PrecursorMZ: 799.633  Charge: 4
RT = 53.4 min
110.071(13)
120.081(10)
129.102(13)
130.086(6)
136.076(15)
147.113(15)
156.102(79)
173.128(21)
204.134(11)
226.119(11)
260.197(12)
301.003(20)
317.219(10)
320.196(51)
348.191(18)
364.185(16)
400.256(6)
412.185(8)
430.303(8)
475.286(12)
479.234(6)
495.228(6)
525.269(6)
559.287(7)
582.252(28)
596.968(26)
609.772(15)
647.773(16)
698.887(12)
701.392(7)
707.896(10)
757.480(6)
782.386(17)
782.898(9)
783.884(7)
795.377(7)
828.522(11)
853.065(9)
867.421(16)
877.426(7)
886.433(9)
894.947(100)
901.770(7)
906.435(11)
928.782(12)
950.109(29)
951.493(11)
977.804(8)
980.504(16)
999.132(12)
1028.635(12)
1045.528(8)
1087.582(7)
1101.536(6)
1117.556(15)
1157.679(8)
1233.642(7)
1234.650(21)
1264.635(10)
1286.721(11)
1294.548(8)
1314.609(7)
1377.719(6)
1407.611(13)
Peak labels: y1 at 147.113 | y2 at 260.197 | y4 at 475.286 | y7 at 867.421 | y8 at 980.504 | y9 at 1117.556 | y9++ at 559.287 | y10 at 1264.635 | y11 at 1377.719 | y13++ at 782.386 | y15++ at 894.947 | y15+++ at 596.968 | y16++ at 951.493 | y18++ at 1045.528 | y22+++ at 877.426 | y23+++ at 906.435 | y24+++ at 950.109 | y25+++ at 999.132 | b2 at 348.191 | b3 at 479.234 | b9++ at 582.252 | b10 at 1294.548 | b10++ at 647.773 | b11 at 1407.611 | y1-H2O at 129.102 | y1-NH3 at 130.086 | y15-NH3++ at 886.433 | a1 at 173.128 | a2 at 320.196 | parent-NH3++++ at 795.377 | internal PQ at 226.119 | internal PQGE at 412.185 | internal PQGEI at 525.269 | imm(H) at 110.071 | imm(F) at 120.081 | imm(Y) at 136.076
First choice: K[Lactyl]FMSM[Oxidation]HQQGMLPQGEIFHLYNDSQLK
Match probability: 75%
Also possible: K[Lactyl]FM[Oxidation]SMHQQGMLPQGEIFHLYNDSQLK, probability 10%
Positional isomers that this scan does not fully resolve.
Protein match: Allergen Cr-PI-like (LOC113214392, A0A6J1TCU3) | Position in protein: 85-110 | Precursor neutral mass: 3194.503 Da

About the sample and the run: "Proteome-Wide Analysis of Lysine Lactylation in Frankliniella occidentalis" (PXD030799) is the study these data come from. The sample was obtained from Frankliniella sp. BIOUG14947-G11. Whole thrips ground in liquid nitrogen, urea lysis, TCA precipitation, trypsin digestion, anti-L-lactyllysine antibody immunoaffinity enrichment; nanoLC reversed-phase C18, 60 min gradient, Orbitrap data-dependent MS/MS (HCD). Sample details: material: whole insect; extract: anti-lactyllysine immunoaffinity enrichment. Protein digestion was performed with trypsin. How were the spectra acquired? On Q Exactive HF, using HCD.